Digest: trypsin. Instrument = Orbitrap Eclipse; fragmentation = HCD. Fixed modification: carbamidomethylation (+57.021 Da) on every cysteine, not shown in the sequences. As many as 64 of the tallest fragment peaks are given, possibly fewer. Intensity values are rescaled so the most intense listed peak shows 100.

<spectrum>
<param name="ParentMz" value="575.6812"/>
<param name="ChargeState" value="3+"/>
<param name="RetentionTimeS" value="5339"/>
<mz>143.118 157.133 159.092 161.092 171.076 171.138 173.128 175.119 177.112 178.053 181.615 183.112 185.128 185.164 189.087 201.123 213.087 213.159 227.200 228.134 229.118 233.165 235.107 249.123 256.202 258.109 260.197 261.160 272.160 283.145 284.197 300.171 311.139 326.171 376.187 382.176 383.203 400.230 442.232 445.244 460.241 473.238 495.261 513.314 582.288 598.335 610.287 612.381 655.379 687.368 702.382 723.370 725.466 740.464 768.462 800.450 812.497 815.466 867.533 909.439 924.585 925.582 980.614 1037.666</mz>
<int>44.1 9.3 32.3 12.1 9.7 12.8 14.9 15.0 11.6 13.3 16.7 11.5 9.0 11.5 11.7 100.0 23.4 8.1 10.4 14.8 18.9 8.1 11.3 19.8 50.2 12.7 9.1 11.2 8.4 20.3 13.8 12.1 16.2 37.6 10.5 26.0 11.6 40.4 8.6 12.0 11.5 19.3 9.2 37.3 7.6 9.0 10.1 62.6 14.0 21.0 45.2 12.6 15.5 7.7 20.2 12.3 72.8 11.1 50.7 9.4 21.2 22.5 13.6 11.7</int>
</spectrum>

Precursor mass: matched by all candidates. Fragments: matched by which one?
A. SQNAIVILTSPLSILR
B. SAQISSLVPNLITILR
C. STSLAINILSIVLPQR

C fits best.

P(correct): 99%
Ion assignments: 175.119 y1, 400.230 y3, 513.314 y4, 612.381 y5, 725.466 y6, 812.497 y7, 925.582 y8, 189.087 b2, 460.241 b5, 687.368 b7, 800.450 b8, 383.203 y3-NH3, 171.076 b2-H2O, 258.109 b3-H2O, 442.232 b5-H2O, 161.092 a2, 272.160 int(SLA)